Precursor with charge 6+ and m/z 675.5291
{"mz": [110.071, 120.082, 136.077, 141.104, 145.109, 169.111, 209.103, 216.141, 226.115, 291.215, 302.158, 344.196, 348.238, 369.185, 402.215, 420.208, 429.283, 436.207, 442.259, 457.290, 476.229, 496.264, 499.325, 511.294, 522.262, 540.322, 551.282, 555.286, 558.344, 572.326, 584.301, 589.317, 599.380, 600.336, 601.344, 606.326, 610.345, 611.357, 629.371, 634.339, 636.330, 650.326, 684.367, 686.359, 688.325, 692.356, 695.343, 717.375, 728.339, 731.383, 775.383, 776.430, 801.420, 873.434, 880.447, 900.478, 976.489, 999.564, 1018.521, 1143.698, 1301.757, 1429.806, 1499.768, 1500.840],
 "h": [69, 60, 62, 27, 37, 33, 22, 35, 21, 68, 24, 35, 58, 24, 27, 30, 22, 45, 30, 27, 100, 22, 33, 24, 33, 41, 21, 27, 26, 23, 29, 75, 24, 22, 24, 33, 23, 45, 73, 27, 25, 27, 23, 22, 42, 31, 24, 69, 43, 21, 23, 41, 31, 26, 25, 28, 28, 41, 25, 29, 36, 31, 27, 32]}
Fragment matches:
- y5, 599.38
- y10, 1143.70
- y12 +SA, 1301.76
- y13 +Q, 1429.81
- y14 +A, 1500.84
- b3 +[iTRAQ4plex]-MAE, 476.23
- b4 +L, 589.32
- b5 +Q, 717.38
- b6 +Y, 880.45
- H immonium, 110.07
- Y immonium, 136.08
- tag ion, 145.11
Peptide call: [iTRAQ4plex]-MAELQYSSIPALEAQLHAAEIHAQSAGSGAK[iTRAQ4plex]PTLLR
Confidence in the match: 0.90
Not ruled out: -
Modifications: an iTRAQ 4-plex tag on the N-terminus and an iTRAQ 4-plex tag on K31; Calculated mass: 4047.1455 Da; Bonds covered: 9 of 35; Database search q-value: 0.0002; Organism: Acidithiobacillus ferrooxidans

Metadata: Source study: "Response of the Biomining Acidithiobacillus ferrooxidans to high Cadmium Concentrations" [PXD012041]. The sample was prepared from Acidithiobacillus ferrooxidans ATCC 53993. Experimental condition: strain: ATCC 53993; material: cells; itraq mix: control (114), adapted to 100 mM CdSO4 (115), 60 min shock in 75 mM CdSO4 (116). The proteins had been digested by trypsin. Spectrometer: TripleTOF 5600.